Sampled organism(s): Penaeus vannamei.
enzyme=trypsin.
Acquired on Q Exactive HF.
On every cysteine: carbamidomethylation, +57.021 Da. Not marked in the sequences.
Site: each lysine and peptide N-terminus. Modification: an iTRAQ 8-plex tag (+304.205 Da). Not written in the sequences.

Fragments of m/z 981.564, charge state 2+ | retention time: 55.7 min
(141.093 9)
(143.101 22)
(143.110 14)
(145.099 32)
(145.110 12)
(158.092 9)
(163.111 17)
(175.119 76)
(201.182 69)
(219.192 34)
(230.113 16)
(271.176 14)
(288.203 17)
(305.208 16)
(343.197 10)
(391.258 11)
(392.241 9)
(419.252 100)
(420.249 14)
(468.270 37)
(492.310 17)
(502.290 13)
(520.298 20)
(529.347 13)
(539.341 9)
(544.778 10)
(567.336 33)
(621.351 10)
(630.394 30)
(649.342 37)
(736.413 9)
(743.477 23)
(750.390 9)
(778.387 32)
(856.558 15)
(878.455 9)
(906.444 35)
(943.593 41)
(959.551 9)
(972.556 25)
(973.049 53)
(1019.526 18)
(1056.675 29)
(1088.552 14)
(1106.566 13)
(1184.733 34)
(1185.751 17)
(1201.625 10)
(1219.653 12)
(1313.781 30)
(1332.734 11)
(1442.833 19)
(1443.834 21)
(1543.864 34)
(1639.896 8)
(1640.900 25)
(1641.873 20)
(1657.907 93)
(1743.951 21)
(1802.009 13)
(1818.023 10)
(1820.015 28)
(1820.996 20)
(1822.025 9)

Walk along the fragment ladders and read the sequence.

The precursor ion at m/z 981.564 carries charge 2+, so its neutral mass is 1961.113 Da.

y series from the C-terminal end, starting value H2O + H+ (19.018):
y1 175.119: +156.101 = R
y2 288.203: +113.084 = L/I
y4 529.347: +241.144 = maybe L/I + Q; order not shown
y5 630.394: +101.047 = T
y6 743.477: +113.083 = L/I
y7 856.558: +113.081 = L/I
y8 943.593: +87.035 = S
y9 1056.675: +113.082 = L/I
y10 1184.733: +128.058 = Q
y11 1313.781: +129.048 = E
y12 1442.833: +129.052 = E
y13 1543.864: +101.031 = T
The whole peptide (MH+) lies 418.26 above the last y ion, matching N with the terminal +304.21

Here is the b series, read from the N-terminus and starting from a proton (1.007):
b1 419.252: +418.245 = N with the terminal +304.21
b2 520.298: +101.046 = T
b3 649.342: +129.044 = E
b4 778.387: +129.045 = E
b5 906.444: +128.057 = Q
b6 1019.526: +113.082 = L/I
b7 1106.566: +87.040 = S
b8 1219.653: +113.087 = L/I
b9 1332.734: +113.081 = L/I

That gives NTEEQLSLLT{241.144}LR; these steps do not settle the rest. Leu and Ile weigh the same, so both are written L.

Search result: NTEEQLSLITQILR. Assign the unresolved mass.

QI accounts for the 241.144 gap (calc. 241.143).
The peptide's calculated mass is 1961.110 Da.

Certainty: very high
Assigned peaks:
175.119  y1
288.203  y2
529.347  y4
630.394  y5
743.477  y6
856.558  y7
943.593  y8
1056.675  y9
1184.733  y10
1313.781  y11
1442.833  y12
1543.864  y13
419.252  b1
520.298  b2
649.342  b3
778.387  b4
906.444  b5
1019.526  b6
1106.566  b7
1219.653  b8
1332.734  b9
158.092  y1-NH3
271.176  y2-NH3
502.290  b2-H2O
1088.552  b7-H2O
1201.625  b8-H2O
1657.907  b12-NH3
391.258  a1
492.310  a2
621.351  a3
750.390  a4
878.455  a5
972.556  prec-H2O++
973.049  prec-NH3++
230.113  int TQ
343.197  int ITQ
1443.834  y12 isotope